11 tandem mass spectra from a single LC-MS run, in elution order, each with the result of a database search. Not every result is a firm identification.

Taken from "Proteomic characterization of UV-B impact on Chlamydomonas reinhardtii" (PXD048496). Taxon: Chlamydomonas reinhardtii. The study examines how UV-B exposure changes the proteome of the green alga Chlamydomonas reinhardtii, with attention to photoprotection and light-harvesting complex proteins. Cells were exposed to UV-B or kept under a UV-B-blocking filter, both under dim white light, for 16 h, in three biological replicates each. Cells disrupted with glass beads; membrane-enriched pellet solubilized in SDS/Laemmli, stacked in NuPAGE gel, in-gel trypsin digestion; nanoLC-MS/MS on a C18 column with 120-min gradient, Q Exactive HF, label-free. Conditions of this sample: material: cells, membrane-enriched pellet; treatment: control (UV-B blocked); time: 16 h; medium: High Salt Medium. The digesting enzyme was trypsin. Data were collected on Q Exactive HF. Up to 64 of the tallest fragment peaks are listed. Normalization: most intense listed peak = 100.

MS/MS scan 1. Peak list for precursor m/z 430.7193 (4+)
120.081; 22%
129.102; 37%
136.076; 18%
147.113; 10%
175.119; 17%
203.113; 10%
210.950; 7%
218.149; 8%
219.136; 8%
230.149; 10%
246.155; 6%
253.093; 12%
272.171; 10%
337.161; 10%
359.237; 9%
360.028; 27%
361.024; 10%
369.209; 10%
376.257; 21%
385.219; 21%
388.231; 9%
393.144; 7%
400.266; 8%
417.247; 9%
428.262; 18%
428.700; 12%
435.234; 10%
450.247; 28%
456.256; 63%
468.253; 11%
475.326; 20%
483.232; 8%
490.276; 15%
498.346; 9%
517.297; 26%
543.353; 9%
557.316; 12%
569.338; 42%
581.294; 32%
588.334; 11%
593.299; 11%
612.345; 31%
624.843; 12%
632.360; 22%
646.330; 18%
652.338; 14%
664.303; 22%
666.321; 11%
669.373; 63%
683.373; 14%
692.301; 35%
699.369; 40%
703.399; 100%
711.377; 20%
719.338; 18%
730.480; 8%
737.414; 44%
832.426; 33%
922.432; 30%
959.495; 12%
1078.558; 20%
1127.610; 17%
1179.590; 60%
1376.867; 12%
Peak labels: 147.113 y1 +K; 376.257 y3 +TK; 475.326 y4 +V; 737.414 y6 +FD; 369.209 y6++; 129.102 y1-H2O; 120.081 F immonium
Possible identities:
1. GDASHLATTEFDVTKK, probability 0.70

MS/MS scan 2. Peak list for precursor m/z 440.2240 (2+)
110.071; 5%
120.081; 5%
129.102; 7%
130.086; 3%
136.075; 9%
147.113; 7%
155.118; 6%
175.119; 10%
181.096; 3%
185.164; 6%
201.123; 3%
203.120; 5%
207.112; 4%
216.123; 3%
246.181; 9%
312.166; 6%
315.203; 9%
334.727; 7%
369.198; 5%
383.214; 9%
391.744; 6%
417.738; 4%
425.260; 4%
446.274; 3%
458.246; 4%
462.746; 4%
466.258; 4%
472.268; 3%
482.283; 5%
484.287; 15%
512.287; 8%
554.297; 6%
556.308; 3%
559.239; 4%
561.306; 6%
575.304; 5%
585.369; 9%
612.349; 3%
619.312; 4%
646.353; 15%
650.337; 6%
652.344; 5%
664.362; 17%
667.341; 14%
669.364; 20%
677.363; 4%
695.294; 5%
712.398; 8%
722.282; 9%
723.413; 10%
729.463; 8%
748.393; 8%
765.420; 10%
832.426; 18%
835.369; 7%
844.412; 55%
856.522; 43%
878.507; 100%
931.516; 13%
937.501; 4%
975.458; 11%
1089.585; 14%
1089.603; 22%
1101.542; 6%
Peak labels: none
Possible identities: not identified

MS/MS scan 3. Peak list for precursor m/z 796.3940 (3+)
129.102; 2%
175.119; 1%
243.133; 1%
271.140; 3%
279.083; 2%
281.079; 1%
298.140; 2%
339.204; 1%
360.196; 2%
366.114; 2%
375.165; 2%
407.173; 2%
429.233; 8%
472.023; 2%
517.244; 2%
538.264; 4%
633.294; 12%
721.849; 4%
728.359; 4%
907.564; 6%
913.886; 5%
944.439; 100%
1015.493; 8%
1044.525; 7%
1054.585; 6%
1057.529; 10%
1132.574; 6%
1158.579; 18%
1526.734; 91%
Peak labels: none
Possible identities: not identified
Seems to contain ions of: AAQYTLPVDSADANR (2+), giving 175.119 y1; 271.140 b3; 633.294 y6; 944.439 y9; 1057.529 y10; 1158.579 y11

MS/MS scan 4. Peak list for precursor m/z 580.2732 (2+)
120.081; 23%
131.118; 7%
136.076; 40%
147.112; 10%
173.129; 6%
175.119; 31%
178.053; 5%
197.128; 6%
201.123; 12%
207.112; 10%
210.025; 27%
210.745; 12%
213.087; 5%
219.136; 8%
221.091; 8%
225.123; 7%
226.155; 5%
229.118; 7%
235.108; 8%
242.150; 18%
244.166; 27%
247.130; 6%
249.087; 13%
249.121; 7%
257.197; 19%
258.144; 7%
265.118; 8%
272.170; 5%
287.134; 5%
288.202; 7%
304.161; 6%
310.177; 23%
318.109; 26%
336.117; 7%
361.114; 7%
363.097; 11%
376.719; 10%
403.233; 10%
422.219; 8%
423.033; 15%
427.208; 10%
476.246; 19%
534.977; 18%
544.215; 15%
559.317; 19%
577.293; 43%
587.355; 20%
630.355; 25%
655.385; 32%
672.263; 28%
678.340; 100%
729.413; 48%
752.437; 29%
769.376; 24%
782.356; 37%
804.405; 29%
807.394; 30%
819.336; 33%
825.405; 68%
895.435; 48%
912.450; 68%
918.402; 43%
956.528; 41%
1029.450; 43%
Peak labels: 147.112 y1 +K; 310.177 y2 +Y; 672.263 y5 +SC[Carbamidomethyl]D; 819.336 y6 +F; 918.402 y7 +V; 242.150 b2 +LQ; 225.123 b2-NH3; 120.081 F immonium; 136.076 Y immonium
Possible identities:
1. LQVFSC[Carbamidomethyl]DYK, probability 0.65

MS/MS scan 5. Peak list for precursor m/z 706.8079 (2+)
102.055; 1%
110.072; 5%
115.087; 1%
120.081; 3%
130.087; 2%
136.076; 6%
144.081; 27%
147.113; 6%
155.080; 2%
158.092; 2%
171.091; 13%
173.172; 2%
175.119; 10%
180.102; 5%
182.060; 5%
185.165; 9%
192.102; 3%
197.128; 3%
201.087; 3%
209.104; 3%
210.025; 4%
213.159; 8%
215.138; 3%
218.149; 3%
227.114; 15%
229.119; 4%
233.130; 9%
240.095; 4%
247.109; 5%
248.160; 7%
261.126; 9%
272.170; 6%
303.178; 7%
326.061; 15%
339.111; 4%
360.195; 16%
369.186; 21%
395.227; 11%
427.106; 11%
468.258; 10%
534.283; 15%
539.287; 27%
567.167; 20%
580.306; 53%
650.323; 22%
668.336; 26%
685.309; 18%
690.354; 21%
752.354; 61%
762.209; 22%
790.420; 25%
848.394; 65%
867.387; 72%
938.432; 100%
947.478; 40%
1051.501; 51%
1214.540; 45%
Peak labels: none
Possible identities: not identified

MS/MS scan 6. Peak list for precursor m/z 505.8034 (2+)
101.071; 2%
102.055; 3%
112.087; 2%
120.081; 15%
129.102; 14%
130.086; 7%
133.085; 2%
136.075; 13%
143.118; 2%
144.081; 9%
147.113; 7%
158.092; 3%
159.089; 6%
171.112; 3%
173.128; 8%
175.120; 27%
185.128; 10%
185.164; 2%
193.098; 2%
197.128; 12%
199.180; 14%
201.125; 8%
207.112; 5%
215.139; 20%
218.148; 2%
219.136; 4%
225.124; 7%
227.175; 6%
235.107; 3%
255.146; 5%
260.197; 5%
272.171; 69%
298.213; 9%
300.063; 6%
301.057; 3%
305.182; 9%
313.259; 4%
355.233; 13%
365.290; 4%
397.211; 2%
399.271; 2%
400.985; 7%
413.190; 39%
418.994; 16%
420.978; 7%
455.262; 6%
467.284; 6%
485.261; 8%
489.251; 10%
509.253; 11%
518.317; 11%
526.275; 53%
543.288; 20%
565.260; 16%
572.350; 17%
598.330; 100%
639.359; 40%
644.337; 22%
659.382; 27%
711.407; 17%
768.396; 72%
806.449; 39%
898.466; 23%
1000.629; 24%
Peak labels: 175.120 y1 +R; 272.171 y2 +P; 543.288 y5 +VGD; 227.175 b2 +LL; 355.233 b3 +Q; 158.092 y1-NH3; 255.146 y2-NH3; 199.180 a2; 101.071 Q immonium; 112.087 R-NH3 immonium
Possible identities:
1. LLQLVGDPR, probability 0.55

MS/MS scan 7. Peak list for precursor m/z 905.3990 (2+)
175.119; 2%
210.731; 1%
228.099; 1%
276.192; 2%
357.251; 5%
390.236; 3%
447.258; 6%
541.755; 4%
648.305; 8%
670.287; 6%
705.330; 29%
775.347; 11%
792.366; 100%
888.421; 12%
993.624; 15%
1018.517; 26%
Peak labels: none
Possible identities: none found

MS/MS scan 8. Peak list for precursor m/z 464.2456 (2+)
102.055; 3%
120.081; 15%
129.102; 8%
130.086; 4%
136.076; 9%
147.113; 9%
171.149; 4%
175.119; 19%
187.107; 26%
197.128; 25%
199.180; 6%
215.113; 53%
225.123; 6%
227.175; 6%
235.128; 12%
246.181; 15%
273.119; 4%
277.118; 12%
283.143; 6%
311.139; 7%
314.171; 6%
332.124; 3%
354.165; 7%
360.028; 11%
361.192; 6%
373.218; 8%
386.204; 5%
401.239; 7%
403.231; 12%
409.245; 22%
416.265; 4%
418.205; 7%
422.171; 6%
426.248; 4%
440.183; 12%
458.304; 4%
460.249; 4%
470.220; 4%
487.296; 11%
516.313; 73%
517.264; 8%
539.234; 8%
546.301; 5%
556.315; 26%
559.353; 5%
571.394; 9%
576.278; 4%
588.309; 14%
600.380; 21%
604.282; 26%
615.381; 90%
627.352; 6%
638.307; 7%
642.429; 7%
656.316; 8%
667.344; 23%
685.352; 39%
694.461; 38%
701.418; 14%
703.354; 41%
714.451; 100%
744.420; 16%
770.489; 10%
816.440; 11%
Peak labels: 147.113 y1 +K; 246.181 y2 +V; 409.245 y3 +Y; 556.315 y4 +F; 685.352 y5 +E; 129.102 y1-H2O; 130.086 y1-NH3; 667.344 y5-H2O; 225.123 b2-H2O; 354.165 b3-H2O; 102.055 a1; 120.081 F immonium; 136.076 Y immonium
Possible identities:
1. ELEFYVK, probability 0.95
Chemical formula: C45H66N8O13 | Monoisotopic mass: 926.4749 Da | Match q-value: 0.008 | Stretches of unproven order: E1-L2

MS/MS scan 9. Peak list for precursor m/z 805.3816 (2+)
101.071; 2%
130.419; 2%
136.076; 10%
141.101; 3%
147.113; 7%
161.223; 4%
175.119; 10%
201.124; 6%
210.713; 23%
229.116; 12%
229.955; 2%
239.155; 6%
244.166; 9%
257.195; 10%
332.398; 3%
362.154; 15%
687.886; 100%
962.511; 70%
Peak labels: none
Possible identities: not identified

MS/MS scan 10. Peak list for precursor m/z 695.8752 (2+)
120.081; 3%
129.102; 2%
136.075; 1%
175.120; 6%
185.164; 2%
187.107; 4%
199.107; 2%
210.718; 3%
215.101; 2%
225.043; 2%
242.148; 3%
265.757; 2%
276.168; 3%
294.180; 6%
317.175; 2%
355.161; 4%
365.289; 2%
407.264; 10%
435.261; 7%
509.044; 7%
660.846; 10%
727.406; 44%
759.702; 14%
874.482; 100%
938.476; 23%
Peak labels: none
Possible identities: no reliable match

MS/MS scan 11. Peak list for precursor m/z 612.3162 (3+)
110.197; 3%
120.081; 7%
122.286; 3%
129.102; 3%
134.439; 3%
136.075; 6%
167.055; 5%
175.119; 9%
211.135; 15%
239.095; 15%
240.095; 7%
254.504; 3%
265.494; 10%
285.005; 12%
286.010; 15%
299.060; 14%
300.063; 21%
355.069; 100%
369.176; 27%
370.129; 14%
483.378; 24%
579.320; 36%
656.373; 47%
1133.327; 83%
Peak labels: none
Possible identities: unidentified